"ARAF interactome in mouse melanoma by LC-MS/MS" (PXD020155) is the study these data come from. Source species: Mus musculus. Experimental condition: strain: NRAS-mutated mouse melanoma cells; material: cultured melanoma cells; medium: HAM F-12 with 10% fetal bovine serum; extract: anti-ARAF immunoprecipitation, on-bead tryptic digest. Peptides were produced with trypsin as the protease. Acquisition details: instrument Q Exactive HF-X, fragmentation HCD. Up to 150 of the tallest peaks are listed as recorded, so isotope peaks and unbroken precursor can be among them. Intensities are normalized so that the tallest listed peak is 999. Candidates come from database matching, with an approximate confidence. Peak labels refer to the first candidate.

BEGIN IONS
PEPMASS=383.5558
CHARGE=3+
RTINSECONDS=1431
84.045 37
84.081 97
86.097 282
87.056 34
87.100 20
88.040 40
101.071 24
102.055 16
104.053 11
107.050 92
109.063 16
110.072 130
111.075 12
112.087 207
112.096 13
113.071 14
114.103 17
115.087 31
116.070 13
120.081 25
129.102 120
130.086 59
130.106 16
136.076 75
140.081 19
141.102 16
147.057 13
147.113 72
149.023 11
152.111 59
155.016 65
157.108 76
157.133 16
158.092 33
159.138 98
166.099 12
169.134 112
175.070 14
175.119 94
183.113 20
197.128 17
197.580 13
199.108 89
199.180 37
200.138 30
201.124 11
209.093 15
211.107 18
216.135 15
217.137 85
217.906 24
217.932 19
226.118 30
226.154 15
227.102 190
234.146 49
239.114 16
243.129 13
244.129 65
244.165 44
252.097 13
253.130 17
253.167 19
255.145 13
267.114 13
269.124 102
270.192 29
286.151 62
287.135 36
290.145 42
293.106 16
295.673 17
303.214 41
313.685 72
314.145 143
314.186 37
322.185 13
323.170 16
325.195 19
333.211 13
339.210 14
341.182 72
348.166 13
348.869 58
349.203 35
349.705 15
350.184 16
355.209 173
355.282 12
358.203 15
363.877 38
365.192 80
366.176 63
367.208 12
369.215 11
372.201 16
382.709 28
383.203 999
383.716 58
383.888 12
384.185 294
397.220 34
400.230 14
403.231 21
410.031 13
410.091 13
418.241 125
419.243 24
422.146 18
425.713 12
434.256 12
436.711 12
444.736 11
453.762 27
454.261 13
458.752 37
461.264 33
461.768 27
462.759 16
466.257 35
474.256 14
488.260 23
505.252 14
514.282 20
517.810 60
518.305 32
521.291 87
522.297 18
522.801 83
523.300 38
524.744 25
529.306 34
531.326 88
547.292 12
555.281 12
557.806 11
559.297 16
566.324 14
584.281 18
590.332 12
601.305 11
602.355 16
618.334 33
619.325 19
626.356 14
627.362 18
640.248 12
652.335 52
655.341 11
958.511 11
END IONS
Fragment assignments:
mz,ion
84.081,Imm-K-NH3
86.097,Imm-L/I
87.056,a1
87.100,Imm-L/I+i
88.040,Imm-D
112.087,Imm-R-NH3
129.102,y1-H2O
130.086,y1-NH3
130.106,y1-H2O+i
136.076,Imm-Y
147.113,y1
152.111,y2²⁺
200.138,a2
211.107,b2-NH3
303.214,y2
367.208,b3-NH3
400.230,y3-H2O
418.241,y3
419.243,y3+i
461.264,y7²⁺
461.768,y7²⁺+i
517.810,y8²⁺
531.326,y4
601.305,b5-NH3
618.334,b5
Top hit: NLRYAIDRK [almost certain, 99%]
Formula: C50H85N17O14 | Calculated monoisotopic mass: 1147.6462 Da | Matched intensity: 23% | Bonds covered: 6 of 8 | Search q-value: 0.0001 | Neutral mass: 1147.646 Da | Order not shown by the fragments: R3-A5